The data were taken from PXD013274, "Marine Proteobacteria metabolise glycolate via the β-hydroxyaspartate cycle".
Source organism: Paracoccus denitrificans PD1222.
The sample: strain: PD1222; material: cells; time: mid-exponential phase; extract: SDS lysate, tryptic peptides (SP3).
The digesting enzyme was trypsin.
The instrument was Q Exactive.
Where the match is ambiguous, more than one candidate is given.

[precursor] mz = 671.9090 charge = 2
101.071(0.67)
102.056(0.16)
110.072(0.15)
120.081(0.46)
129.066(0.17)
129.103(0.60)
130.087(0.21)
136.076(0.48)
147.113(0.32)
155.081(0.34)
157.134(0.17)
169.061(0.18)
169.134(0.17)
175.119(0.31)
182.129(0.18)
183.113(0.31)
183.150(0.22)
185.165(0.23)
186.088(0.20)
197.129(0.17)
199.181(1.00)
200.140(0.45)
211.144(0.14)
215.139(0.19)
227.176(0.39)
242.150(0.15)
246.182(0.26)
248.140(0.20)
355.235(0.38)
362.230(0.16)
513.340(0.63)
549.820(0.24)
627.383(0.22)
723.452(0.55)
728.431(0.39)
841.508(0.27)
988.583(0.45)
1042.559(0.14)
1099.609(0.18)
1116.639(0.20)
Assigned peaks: 101.071 [imm(Q)]; 120.081 [imm(F)]; 129.103 [y1-H2O+]; 130.087 [y1-NH3+]; 147.113 [y1+]; 155.081 [PG internal]; 197.129 [LT-H2O internal]; 199.181 [a2+]; 215.139 [LT internal]; 227.176 [b2+]; 242.150 [IQ internal]; 246.182 [y2+]; 355.235 [b3+]; 513.340 [y5+]; 549.820 [y10-H2O++]; 627.383 [y6+]; 728.431 [y7+]; 841.508 [y8+]; 988.583 [y9+]; 1099.609 [y10-NH3+]; 1116.639 [y10+]
Top hit: LIQFLTNPGIVK
Confidence: confident, 99%
Mods: none
Theoretical neutral mass: 1341.8020 Da
Bond coverage: 8 of 11
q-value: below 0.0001
From protein: Uncharacterized protein (Pden_4642, A1BB09)
Protein's organism: Paracoccus denitrificans
Order not shown by the fragments: P8-I10